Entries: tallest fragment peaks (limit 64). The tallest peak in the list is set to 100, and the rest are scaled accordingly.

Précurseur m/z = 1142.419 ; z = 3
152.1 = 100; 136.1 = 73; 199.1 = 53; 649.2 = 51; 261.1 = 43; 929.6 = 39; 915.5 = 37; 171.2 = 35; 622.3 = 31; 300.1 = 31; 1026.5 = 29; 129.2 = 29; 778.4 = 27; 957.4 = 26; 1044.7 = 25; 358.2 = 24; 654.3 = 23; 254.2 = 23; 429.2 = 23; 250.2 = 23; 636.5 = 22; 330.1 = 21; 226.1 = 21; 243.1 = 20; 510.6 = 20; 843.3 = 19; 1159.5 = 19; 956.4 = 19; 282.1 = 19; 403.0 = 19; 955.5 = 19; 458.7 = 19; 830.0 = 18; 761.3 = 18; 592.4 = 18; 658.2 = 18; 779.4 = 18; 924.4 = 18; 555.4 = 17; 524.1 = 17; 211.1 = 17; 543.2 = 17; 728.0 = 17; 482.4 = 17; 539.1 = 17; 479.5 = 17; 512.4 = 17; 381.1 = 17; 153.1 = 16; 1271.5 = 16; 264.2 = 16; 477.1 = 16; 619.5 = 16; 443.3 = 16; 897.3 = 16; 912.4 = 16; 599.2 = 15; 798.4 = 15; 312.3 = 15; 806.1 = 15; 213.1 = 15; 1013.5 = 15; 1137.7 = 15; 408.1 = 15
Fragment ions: none
Sequences that fit: not identified
Observed mass: 3424.235 Da

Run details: Sample species: Mus musculus. Mass spectrometer: Orbitrap Fusion Lumos. Low-resolution MS/MS; allow 0.5 m/z on fragment masses.